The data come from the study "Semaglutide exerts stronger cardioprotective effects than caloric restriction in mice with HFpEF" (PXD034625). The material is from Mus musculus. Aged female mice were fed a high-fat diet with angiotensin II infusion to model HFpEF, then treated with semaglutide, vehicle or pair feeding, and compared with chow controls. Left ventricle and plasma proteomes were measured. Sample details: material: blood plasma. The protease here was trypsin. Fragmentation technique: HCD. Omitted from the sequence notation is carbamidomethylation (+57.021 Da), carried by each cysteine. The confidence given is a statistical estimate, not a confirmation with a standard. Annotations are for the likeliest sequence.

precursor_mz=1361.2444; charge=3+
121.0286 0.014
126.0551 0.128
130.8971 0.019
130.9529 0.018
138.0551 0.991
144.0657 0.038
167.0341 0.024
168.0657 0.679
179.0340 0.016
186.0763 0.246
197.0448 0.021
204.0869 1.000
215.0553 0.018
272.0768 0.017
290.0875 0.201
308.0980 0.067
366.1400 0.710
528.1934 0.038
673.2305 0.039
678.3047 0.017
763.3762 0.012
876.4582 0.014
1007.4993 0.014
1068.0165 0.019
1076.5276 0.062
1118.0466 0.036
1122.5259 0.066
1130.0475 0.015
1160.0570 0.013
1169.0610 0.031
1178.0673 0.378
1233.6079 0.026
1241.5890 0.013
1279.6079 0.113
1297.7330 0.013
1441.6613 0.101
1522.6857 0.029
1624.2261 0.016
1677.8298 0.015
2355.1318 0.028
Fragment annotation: 763.3762 (b8), 876.4582 (b9), 1007.4993 (b10), 1122.5259 (b11), 1677.8298 (b17), 138.0551 (ox HexNAc fragment), 144.0657 (ox HexNAc fragment), 168.0657 (ox HexNAc-2H2O), 186.0763 (ox HexNAc-H2O), 204.0869 (ox HexNAc), 290.0875 (ox NeuGc-H2O), 308.0980 (ox NeuGc), 366.1400 (ox HexHexNAc), 528.1934 (ox Hex2HexNAc), 1076.5276 (Y0 2+), 1178.0673 (Y1 2+), 1279.6079 (Y2 2+), 1441.6613 (Y4 2+), 1522.6857 (Y5 2+), 2355.1318 (Y1)
Interpretation: YKGTAGNALMDGASQLVGEN[Glycan:HexNAc4Hex5NeuGc1]R
Estimated confidence: very likely
Elemental formula: C162H265N33O86S
Theoretical neutral mass: 4080.7098 Da
Explained intensity: 90%
Bonds covered: 5 of 20
From protein: Fibrinogen beta chain (Fgb, Q8K0E8)
Taxon: Mus musculus
Observed mass: 4080.711 Da
Residues whose order the peaks leave open: Y1-A8, G12-V17, G18-R21